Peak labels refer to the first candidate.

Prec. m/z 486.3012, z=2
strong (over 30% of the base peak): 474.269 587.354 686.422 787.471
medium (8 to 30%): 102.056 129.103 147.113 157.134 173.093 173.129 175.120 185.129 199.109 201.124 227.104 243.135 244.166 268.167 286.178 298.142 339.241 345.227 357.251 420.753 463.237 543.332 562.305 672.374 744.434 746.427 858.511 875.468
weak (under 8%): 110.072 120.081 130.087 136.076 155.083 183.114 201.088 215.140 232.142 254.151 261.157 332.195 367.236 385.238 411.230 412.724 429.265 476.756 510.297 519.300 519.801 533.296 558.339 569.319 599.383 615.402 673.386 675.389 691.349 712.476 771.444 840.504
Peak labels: 102.056 [E immonium] | 155.083 [int(AT-H2O)] | 157.134 [a2] | 173.093 [int(AT)] | 173.129 [int(TV-CO)] | 175.120 [y1] | 183.114 [int(TV-H2O)] | 185.129 [b2] | 201.124 [int(TV)] | 215.140 [int(LE-CO)] | 232.142 [y2] | 243.135 [int(LE)] | 268.167 [b3-H2O] | 286.178 [b3] | 345.227 [y3] | 367.236 [b4-H2O] | 420.753 [y8-H2O^2+] | 474.269 [y4] | 587.354 [y5] | 686.422 [y6] | 787.471 [y7] | 840.504 [y8-H2O] | 858.511 [y8]
Likeliest peptide: LATVLELGR (prob. 99%)
Modifications: none; Chemical formula: C43H78N12O13; Calculated mass: 970.5811 Da; Mass error: +6.9 ppm; Matched intensity: 59%; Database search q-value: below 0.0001; Protein: Hydrolase, alpha/beta fold family (DVU_0642, Q72ED6); Protein positions: 185-193; Protein's organism: Nitratidesulfovibrio vulgaris; Residues whose order the peaks leave open: none

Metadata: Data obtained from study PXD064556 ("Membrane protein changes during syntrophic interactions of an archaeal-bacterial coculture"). The study's record names Nitratidesulfovibrio vulgaris str. Hildenborough and Methanococcus maripaludis S2. Experimental condition: material: whole cells; medium: CCMA medium, anaerobic, 37 °C; time: stationary phase. The digestion used trypsin. These are HCD spectra acquired on Orbitrap Exploris 480.